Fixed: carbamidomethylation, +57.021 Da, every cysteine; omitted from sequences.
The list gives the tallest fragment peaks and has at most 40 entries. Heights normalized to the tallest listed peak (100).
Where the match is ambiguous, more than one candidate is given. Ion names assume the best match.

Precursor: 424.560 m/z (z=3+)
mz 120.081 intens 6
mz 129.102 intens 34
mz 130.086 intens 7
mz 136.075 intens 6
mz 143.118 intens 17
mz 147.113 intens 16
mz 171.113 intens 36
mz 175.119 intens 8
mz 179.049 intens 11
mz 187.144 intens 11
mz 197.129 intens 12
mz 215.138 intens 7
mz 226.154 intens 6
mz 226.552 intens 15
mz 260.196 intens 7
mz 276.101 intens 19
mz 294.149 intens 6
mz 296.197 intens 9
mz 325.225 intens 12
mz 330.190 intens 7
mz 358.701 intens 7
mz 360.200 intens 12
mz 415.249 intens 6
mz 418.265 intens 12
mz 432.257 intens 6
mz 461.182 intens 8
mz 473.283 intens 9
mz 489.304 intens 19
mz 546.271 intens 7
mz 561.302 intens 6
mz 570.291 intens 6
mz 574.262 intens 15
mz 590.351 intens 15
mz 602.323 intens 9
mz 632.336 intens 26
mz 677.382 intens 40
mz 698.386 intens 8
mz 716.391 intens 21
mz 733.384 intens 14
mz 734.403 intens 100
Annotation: 147.113 y_1, 294.149 y_2, 129.102 y_1-18, 130.086 y_1-17
Top hit: INKDPEAPIM[Oxidation]K (prob. 35%)

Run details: Organism(s): Fervidobacterium pennivorans DSM 9078. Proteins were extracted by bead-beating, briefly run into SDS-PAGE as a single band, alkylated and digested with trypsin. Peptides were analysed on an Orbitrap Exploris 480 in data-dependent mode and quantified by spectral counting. Sample details: strain: DSM 9078; genome: CP003260. The digest was prepared with trypsin. Acquisition instrument: Orbitrap Exploris 480.